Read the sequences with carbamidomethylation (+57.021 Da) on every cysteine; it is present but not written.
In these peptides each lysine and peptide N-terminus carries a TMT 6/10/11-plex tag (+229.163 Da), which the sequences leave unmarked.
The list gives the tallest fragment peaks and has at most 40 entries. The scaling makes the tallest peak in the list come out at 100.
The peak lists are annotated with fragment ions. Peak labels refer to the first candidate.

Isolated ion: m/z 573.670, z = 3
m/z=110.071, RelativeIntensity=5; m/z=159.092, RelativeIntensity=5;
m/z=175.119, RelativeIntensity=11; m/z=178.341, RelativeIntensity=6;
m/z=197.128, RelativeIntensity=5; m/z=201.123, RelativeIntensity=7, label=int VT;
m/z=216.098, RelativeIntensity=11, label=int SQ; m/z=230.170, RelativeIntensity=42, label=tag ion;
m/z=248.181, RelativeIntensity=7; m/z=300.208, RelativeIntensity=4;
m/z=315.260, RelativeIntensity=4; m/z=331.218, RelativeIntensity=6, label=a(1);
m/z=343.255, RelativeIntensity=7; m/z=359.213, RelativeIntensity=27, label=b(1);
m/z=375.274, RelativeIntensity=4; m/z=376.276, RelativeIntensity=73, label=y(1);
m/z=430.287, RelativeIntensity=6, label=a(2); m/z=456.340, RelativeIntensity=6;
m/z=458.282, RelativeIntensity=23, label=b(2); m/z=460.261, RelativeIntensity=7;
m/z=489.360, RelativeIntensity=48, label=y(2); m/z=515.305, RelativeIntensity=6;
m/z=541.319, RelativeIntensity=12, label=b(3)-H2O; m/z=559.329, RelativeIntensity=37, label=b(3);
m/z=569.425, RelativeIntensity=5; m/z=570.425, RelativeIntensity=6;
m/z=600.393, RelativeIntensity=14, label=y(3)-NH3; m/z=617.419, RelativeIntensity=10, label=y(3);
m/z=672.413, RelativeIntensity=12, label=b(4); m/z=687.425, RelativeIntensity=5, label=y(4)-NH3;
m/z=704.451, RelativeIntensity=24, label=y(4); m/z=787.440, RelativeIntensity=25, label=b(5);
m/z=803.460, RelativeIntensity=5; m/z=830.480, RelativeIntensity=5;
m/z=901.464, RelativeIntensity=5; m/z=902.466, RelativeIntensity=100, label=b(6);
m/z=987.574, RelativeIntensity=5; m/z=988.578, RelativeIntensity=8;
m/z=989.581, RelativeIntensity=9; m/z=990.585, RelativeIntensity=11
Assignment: EVTLDDISQIK - almost certain, 99%
Mods: only the fixed ones
Theoretical neutral mass: 1717.9868 Da
Cleavages seen: 10 of 10
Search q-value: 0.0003
Protein: Titin (TTN, Q8WZ42)
Neutral mass: 1717.988 Da
Order not shown by the fragments: none

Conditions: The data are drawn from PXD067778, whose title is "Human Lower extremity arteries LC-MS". The specimen is from Homo sapiens. Enzymatic digestion was performed using trypsin. For these measurements the instrument was TripleTOF 5600 and fragmentation was done by HCD.